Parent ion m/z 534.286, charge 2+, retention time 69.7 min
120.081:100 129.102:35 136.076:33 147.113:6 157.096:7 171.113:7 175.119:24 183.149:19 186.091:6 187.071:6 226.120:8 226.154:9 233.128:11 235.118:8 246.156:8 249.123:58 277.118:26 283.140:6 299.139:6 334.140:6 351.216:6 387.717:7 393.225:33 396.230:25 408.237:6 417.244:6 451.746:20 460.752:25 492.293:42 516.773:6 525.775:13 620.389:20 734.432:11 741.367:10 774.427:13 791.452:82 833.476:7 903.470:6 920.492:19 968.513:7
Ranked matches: {"FEGNKVFAR": "99%"}
Mods: none | Monoisotopic mass: 1066.5560 Da | Bond coverage: 8 of 8 | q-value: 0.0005 | Specificity: one end was not made by the enzyme | Residues the ladder does not order: none
Fragment annotation:
120.081 100 immonium F
129.102 35 ?
136.076 33 ?
147.113 6 ?
157.096 7 ?
171.113 7 ?
175.119 24 y1
183.149 19 ?
186.091 6 ?
187.071 6 internal EG
226.120 8 ?
226.154 9 ?
233.128 11 ?
235.118 8 ?
246.156 8 y2
249.123 58 a2
277.118 26 b2
283.140 6 ?
299.139 6 ?
334.140 6 b3
351.216 6 ?
387.717 7 y7-NH3(2+)
393.225 33 y3
396.230 25 y7(2+)
408.237 6 ?
417.244 6 ?
451.746 20 y8-H2O(2+)
460.752 25 y8(2+)
492.293 42 y4
516.773 6 ?
525.775 13 parent-NH3(2+)
620.389 20 y5
734.432 11 y6
741.367 10 ?
774.427 13 y7-NH3
791.452 82 y7
833.476 7 ?
903.470 6 y8-NH3
920.492 19 y8
968.513 7 ?

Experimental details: Organism of origin: Dicentrarchus labrax. Experimental condition: material: blood serum. Proteins were cut into peptides with trypsin. Instrument of acquisition: Orbitrap Exploris 480.